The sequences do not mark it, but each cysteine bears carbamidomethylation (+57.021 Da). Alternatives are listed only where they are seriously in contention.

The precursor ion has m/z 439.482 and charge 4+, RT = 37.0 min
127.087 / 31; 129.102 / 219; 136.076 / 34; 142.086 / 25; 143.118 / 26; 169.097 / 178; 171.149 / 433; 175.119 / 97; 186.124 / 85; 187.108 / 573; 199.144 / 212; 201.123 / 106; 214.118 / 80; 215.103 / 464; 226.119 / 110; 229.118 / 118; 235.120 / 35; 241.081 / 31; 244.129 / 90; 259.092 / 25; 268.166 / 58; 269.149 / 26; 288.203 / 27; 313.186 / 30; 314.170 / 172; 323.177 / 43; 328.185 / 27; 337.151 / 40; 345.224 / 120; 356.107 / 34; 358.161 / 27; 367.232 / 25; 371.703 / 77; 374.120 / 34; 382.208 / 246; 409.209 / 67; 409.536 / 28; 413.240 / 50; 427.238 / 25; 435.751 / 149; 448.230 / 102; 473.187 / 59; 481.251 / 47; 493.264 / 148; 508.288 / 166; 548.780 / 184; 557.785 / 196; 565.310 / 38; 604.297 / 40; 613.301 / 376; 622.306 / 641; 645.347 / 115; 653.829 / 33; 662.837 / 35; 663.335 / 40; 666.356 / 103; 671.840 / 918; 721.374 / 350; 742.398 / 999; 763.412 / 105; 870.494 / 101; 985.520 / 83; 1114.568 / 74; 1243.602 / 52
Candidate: VN(deam)VVVEEDKPHYGLR
Conf.: very high, 99%
Competing matches: n/a
Mods: deamidation on N2 | Share of listed intensity explained: 83% | Source protein: Cancer/testis antigen 55 (CT55, Q8WUE5) | Observed mass: 1753.899 Da
Marked peaks: 175.119: y1 +R | 288.203: y2 +L | 345.224: y3 +G | 508.288: y4 +Y | 645.347: y5 +H | 323.177: y5^2 | 742.398: y6 +P | 371.703: y6^2 | 870.494: y7 +K | 435.751: y7^2 | 985.520: y8 +D | 493.264: y8^2 | 1114.568: y9 +E | 557.785: y9^2 | 1243.602: y10 +E | 622.306: y10^2 | 671.840: y11^2 +V | 448.230: y11^3 | 721.374: y12^2 +V | 481.251: y12^3 | 215.103: b2 +VN(deam) | 314.170: b3 +V | 413.240: b4 +V | 427.238: y7-NH3^2 | 548.780: y9-H2O^2 | 613.301: y10-H2O^2 | 662.837: y11-H2O^2 | 187.108: a2 | 171.149: int. VV-CO | 199.144: int. VV | 201.123: int. VE-CO | 229.118: int. VE | 235.120: int. PH | 241.081: int. EE-H2O | 244.129: int. DK | 259.092: int. EE | 328.185: int. VVE | 356.107: int. EED-H2O | 358.161: int. VEE | 374.120: int. EED | 473.187: int. VEED | 136.076: immonium Y | 663.335: y11-H2O^2 M+1

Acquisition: Derived from Homo sapiens. For digestion, trypsin was used. Fragmentation mode: HCD.